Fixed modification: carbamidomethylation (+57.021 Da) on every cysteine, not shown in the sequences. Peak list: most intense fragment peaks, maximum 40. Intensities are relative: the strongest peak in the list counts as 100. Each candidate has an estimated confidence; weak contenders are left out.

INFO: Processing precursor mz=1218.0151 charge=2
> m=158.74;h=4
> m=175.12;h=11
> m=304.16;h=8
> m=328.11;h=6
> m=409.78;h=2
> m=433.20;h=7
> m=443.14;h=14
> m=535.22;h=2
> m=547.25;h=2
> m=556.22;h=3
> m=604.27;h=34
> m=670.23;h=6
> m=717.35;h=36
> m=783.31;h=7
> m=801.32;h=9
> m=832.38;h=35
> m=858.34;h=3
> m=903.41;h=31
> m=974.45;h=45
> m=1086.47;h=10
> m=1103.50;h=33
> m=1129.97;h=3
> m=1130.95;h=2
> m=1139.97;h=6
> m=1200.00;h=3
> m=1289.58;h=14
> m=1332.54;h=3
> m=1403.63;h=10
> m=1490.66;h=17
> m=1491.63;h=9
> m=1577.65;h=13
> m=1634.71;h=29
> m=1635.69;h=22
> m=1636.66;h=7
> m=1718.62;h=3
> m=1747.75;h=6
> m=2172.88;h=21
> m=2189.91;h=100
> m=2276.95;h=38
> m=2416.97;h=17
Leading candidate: SASPDDDLGSSNWEAADLGNEER
Confidence in the match: 99%
Calculated mass: 2434.0157 Da
Explained intensity: 85%
Backbone bonds with an ion: 17 of 22
Protein: Small acidic protein (SMAP, O00193)
Residues the ladder does not order: S1-A2, P4-L8
Marked peaks: 2189.91 = y20, 974.45 = y9, 2276.95 = y21, 717.35 = y6, 832.38 = y7, 604.27 = y5, 1103.50 = y10, 903.41 = y8, 1634.71 = y15, 2172.88 = y20-NH3, 1490.66 = y13, 1289.58 = y11, 443.14 = int. PDDD, 175.12 = y1, 1403.63 = y12, 1086.47 = y10-NH3, 801.32 = b8, 304.16 = y2, 433.20 = y3, 783.31 = b8-H2O, 328.11 = int. PDD, 670.23 = b7-H2O, 1129.97 = y21-H2O++, 556.22 = int. PDDDL, 1332.54 = b13, 858.34 = b9, 547.25 = y4

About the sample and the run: Sample origin: Homo sapiens. Sample conditions: strain: HCT116; material: cells; treatment: DSP crosslinking; extract: immunoprecipitation, on-bead tryptic digest. The digest was prepared with trypsin. The instrument used was Q Exactive Plus. Note that fragments of known charge are reported as if singly charged.